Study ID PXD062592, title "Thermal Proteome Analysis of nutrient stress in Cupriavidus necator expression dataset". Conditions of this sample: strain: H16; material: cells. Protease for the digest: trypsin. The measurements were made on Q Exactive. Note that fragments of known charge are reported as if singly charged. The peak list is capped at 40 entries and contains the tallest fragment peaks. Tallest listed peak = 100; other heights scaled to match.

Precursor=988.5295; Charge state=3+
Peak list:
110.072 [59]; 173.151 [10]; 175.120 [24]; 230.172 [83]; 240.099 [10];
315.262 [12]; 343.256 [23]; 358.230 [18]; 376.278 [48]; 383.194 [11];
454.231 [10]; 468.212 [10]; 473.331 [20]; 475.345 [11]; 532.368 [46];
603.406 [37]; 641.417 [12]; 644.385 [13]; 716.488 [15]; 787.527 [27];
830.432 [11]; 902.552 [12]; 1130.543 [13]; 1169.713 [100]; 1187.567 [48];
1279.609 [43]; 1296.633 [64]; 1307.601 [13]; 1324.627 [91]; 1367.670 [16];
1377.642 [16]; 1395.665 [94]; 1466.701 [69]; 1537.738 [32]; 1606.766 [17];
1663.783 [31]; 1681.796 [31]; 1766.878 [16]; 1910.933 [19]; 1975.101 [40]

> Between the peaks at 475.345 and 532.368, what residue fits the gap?
The interval measures 57.023 and matches glycine (G), residue mass 57.021.

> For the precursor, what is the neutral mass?
2962.567 Da, calculated as (m/z − 1.00728) × 3.

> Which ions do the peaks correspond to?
{"1169.713": "y10", "1395.665": "b11", "1324.627": "b10", "230.172": "tag ion", "1466.701": "b12", "1296.633": "a10", "110.072": "Imm-H", "376.278": "y1", "1187.567": "b9", "532.368": "y3", "603.406": "y4", "1537.738": "b13", "1681.796": "b15", "1663.783": "b15-H2O", "787.527": "y6", "358.230": "b1", "1606.766": "b14-H2O", "1367.670": "a11", "1377.642": "b11-H2O", "716.488": "y5", "1307.601": "b10-NH3", "1130.543": "b8", "902.552": "y7", "830.432": "b5", "475.345": "y2", "383.194": "internal PGLD", "454.231": "internal PGLDA"}

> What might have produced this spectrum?
#1 (tmt)-QWQGTEGNGHAAASGIPGLDALAGVK(tmt) (99%)

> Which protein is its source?
Poly(3-hydroxyalkanoate) polymerase subunit PhaC (phaC, P23608), residues 37 to 62.

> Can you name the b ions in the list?
b1, b5, b8, b9, b10, b11, b12, b13 and b15.

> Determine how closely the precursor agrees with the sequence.
Compared with the calculated m/z (988.5295), the error amounts to 0.0 ppm.

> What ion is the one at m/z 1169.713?
m/z 1169.713, ion y10, the last 10 residues (PGLDALAGVK), charge 1+.